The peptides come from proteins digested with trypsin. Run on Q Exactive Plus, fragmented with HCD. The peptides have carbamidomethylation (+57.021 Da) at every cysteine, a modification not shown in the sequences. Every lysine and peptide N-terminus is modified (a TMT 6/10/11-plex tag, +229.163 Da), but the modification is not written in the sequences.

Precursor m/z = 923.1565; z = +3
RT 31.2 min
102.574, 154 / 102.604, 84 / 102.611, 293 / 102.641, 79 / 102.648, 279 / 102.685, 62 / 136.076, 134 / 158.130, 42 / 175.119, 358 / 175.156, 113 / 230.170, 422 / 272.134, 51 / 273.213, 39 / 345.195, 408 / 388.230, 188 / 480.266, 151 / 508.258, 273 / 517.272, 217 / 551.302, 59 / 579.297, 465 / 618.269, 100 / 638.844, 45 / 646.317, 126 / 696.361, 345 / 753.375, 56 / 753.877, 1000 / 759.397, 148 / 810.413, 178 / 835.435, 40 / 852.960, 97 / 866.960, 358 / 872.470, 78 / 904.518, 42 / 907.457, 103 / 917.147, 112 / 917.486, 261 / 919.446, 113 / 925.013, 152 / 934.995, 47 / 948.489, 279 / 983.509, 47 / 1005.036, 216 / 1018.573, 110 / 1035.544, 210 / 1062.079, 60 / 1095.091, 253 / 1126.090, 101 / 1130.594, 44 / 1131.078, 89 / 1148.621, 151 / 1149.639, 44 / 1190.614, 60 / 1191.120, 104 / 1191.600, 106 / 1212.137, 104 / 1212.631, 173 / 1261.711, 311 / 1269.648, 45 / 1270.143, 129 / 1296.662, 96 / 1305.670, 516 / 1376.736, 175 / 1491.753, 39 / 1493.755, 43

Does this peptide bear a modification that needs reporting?
No modification to report.

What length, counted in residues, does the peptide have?
A total of 19 residues.

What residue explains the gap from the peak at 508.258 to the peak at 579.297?
They sit 71.039 apart, and that matches alanine (A) (residue mass 71.037).

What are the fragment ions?
175.12 (y1 +R) | 388.23 (y3 +VN) | 517.27 (y4 +E) | 646.32 (y5 +E) | 759.40 (y6 +L) | 872.47 (y7 +L) | 1035.54 (y8 +Y) | 1148.62 (y9 +L) | 1261.71 (y10 +I) | 1376.74 (y11 +D) | 1491.75 (y12 +D) | 925.01 (y13²⁺ +K) | 1095.09 (y16²⁺ +PNE) | 1130.59 (y17²⁺ +A) | 1212.14 (y18²⁺ +Y) | 345.20 (b1 +D) | 508.26 (b2 +Y) | 579.30 (b3 +A) | 919.45 (b6 +PNE) | 638.84 (b7²⁺ +K) | 696.36 (b8²⁺ +D) | 753.88 (b9²⁺ +D) | 810.41 (b10²⁺ +I) | 866.96 (b11²⁺ +L) | 948.49 (b12²⁺ +Y) | 1005.04 (b13²⁺ +L) | 1126.09 (b15²⁺ +LE) | 1190.61 (b16²⁺ +E) | 272.13 (y2-NH3) | 480.27 (a2) | 551.30 (a3) | 917.15 (p-H2O³⁺) | 917.49 (p-NH3³⁺) | 136.08 (Imm-Y) | 230.17 (intact tag) | 1191.12 (b16²⁺ isotope) | 1212.63 (y18²⁺ isotope)

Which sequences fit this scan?
DYAPNEKDDILYLLEEVNR
Confidence: 0.99

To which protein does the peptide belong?
MarR family transcriptional regulator (D0Y83_00810, A0A5P6N9Z0), residues 38 to 56.

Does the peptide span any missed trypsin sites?
1, located after K7.

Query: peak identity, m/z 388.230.
m/z 388.230 is y3: the last 3 residues (VNR), charge 1+.